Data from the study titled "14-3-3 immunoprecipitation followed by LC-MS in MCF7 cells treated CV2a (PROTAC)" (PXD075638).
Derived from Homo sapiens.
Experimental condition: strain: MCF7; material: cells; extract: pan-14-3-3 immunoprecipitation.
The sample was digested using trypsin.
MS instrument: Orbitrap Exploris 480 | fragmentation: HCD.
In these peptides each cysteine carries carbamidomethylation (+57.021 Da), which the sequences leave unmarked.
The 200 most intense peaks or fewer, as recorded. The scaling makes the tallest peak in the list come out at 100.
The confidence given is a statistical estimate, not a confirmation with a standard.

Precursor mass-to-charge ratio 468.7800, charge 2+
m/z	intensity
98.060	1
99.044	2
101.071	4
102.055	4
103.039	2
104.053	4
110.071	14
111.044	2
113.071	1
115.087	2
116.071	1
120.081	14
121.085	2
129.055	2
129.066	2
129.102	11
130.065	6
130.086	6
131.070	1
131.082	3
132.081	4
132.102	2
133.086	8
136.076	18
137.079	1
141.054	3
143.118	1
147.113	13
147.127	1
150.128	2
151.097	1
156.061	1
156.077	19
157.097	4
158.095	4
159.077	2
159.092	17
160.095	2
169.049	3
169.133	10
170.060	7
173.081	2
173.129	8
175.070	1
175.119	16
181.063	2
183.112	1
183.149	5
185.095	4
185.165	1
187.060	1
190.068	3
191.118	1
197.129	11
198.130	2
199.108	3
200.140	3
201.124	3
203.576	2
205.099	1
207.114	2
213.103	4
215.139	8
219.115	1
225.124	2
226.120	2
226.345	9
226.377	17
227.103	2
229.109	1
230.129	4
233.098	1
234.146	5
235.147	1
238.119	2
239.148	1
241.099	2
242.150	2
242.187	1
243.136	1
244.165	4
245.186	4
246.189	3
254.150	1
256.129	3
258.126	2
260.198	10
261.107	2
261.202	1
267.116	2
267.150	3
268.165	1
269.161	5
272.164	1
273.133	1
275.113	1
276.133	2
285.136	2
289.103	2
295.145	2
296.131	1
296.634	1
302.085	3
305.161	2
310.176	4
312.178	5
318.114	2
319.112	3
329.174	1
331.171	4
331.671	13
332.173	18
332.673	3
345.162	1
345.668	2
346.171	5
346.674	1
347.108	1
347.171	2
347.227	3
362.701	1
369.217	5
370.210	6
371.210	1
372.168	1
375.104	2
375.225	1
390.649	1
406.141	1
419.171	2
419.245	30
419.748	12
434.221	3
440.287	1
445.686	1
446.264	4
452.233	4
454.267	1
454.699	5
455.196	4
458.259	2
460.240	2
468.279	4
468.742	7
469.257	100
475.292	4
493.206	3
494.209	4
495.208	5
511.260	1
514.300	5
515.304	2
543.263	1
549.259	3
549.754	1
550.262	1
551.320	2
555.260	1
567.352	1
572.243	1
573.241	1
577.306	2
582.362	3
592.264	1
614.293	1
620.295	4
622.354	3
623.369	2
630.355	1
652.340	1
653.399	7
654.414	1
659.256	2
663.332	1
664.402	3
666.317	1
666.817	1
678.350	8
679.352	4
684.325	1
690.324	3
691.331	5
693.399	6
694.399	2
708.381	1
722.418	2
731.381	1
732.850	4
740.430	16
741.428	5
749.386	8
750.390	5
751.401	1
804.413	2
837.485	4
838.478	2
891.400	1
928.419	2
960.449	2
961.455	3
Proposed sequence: VPSALVTLH
Confidence: 99%
Mods: none
Molecular formula: C43H73N11O12
Monoisotopic mass: 935.5440 Da
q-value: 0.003
Protein's organism: Homo sapiens
Peptide ends: one end was not made by the enzyme
Residues the ladder does not order: L5-V6
Peak annotations: 110.071 -> imm(H) | 156.077 -> y1 | 169.133 -> a2 | 197.129 -> b2 | 198.130 -> b2 M+1 | 238.119 -> int. PSA-H2O | 256.129 -> int. PSA | 269.161 -> y2 | 369.217 -> int. PSAL | 370.210 -> y3 | 371.210 -> y3 M+1 | 419.245 -> y8++ | 419.748 -> y8++ M+1 | 468.279 -> int. PSALV | 567.352 -> b6 | 582.362 -> y5 | 653.399 -> y6 | 722.418 -> y7-H2O | 740.430 -> y7 | 741.428 -> y7 M+1 | 837.485 -> y8